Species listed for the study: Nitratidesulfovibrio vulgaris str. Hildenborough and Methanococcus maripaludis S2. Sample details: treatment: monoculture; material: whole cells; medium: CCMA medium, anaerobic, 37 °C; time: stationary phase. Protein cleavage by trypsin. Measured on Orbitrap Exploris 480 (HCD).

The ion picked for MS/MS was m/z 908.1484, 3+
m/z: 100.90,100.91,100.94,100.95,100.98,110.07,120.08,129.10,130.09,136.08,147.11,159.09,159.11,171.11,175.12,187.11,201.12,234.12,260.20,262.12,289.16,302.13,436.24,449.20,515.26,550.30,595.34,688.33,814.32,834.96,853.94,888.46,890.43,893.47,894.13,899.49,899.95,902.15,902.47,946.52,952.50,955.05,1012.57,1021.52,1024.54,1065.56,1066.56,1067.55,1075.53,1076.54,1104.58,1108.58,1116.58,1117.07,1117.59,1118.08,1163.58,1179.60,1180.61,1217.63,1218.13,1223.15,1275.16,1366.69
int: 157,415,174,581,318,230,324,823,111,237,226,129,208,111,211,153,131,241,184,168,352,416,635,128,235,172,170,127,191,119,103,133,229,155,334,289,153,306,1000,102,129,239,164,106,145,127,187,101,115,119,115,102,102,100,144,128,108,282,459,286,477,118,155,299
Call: NFTQSVDLIVNLKELDLSRPENR with a sodium ion in place of a proton (+21.982 Da); the site is not settled
Confidence in the match: 40%
Next best: anything else (prob. 60%)
Measured neutral mass: 2721.423 Da
Peaks accounted for: 175.12 (y1); 289.16 (y2); 515.26 (y4); 436.24 (y7 2+); 550.30 (y9 2+); 955.05 (y16 2+); 262.12 (b2); 1366.69 (b12); 1104.58 (b19 2+); 1217.63 (b21 2+); 234.12 (a2); 902.15 (prec-H2O 3+); 902.47 (prec-NH3 3+); 120.08 (Imm-F); 1218.13 (b21 2+ 13C)